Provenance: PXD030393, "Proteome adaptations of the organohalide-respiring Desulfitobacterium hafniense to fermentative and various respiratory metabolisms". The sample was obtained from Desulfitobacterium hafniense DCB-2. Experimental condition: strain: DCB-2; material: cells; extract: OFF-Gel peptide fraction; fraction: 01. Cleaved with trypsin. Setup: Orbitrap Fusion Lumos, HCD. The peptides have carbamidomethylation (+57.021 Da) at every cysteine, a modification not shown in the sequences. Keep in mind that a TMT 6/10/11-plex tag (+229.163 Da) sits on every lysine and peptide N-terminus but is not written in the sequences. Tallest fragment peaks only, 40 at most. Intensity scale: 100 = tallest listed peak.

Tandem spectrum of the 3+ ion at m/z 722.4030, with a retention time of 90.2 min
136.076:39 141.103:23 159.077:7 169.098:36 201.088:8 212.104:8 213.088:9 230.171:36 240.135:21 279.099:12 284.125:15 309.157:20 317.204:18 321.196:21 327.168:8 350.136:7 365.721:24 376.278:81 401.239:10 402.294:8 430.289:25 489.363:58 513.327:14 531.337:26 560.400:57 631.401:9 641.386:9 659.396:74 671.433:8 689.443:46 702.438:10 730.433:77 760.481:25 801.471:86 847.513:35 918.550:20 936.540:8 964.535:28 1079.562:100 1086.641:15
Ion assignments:
ion	m/z
y1	376.28
y2	489.36
y3	560.40
y4	689.44
y5	760.48
y6	847.51
y7	918.55
y9	1086.64
b1	317.20
b2	430.29
b3	531.34
b4	659.40
b5	730.43
b6	801.47
b7	964.54
b8	1079.56
y4-18	671.43
b3-18	513.33
b4-18	641.39
a2	402.29
a4	631.40
a5	702.44
a7	936.54
int. PA-28	141.10
int. AS	159.08
int. PA	169.10
int. AE	201.09
int. DP	213.09
int. PAA	240.14
int. YD	279.10
int. DPA	284.13
int. PAAS	327.17
int. AYD	350.14
Imm-Y	136.08
intact tag	230.17
Candidate: SITQAAYDPAASAEALK
ID confidence: very strong
Other candidates: none found
PTMs: only the fixed ones
Share of listed intensity explained: 93%
Backbone bonds with an ion: 15 of 16
From protein: 4-phytase (Dhaf_0453, B8G1Z7)
Residues: 344-360